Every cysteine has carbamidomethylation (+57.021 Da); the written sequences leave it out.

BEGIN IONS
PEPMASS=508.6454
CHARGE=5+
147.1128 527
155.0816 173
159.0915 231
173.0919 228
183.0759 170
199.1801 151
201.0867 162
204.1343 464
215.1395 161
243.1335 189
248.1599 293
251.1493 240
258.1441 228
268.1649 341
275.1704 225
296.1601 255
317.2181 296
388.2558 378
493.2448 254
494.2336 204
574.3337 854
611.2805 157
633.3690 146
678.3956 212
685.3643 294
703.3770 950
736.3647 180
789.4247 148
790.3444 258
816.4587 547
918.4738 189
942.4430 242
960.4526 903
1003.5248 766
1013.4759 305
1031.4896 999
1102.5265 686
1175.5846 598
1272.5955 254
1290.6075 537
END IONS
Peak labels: y1 (147.1128); y2 (204.1343); y3 (317.2181); y11 (1175.5846); y12 (1290.6075); b2 (251.1493); b7 (790.3444); b9 (960.4526); b10 (1031.4896); b11 (1102.5265); y12-H2O (1272.5955); b9-H2O (942.4430); b10-H2O (1013.4759)
Rank 1: LHTGEHDLGAAFDGDGDRNMILGK - 90%
Formula: C107H167N33O37S | Precursor error: -0.6 ppm | Share of listed intensity explained: 44% | Bond coverage: 10 of 23 | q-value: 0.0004 | From protein: phosphoglucomutase (alpha-D-glucose-1,6-bisphosphate-dependent) (pgm-1, Q21742) | Protein positions: 282-305 | Measured neutral mass: 2538.191 Da | Residues whose order the peaks leave open: L1-H2, T3-D7, L8-G9, G14-I21

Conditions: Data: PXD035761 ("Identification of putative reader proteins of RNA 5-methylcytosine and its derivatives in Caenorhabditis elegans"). Sample: Caenorhabditis elegans. Recorded for this sample: material: whole worm lysate, RNA bait pulldown; time: gravid adult; medium: NGM plates with E. coli HB101. Enzyme used for proteolysis: trypsin. The experiment used Q Exactive as its mass spectrometer. Where isotope peaks gave a fragment's charge, it was converted to its singly charged m/z.